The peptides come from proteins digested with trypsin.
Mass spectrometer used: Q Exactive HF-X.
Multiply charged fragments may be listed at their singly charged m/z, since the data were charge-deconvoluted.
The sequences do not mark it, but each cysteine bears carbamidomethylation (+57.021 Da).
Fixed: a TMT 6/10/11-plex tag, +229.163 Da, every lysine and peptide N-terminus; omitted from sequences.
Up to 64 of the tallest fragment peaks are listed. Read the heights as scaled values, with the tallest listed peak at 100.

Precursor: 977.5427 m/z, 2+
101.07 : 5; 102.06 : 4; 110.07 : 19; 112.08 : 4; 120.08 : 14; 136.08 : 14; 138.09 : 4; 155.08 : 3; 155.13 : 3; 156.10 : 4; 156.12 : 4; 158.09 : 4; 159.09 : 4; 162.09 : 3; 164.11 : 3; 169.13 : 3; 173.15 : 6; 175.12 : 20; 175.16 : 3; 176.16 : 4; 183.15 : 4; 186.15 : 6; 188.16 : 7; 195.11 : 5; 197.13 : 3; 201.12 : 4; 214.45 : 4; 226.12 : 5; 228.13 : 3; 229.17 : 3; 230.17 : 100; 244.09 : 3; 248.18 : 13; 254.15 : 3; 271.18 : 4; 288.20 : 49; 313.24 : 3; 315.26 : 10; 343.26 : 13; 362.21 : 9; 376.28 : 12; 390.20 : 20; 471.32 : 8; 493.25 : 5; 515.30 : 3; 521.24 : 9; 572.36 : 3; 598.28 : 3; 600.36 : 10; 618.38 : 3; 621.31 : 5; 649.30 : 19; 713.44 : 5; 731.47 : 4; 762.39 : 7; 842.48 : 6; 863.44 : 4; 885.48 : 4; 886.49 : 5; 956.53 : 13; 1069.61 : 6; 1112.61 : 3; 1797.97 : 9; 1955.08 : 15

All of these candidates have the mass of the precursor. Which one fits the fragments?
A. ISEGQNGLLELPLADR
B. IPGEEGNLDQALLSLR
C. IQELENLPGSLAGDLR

Pick C, IQELENLPGSLAGDLR. Counting the matched b and y ions gives 2 for A, 3 for B and 11 for C.

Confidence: near certain
Fragment assignments: 175.12: y1, 288.20: y2, 885.48: y9, 1112.61: y11, 343.26: b1, 471.32: b2, 600.36: b3, 713.44: b4, 842.48: b5, 956.53: b6, 1069.61: b7, 158.09: y1-NH3, 271.18: y2-NH3, 315.26: a1, 572.36: a3, 244.09: int(AGD), 101.07: Imm-Q, 102.06: Imm-E, 230.17: intact tag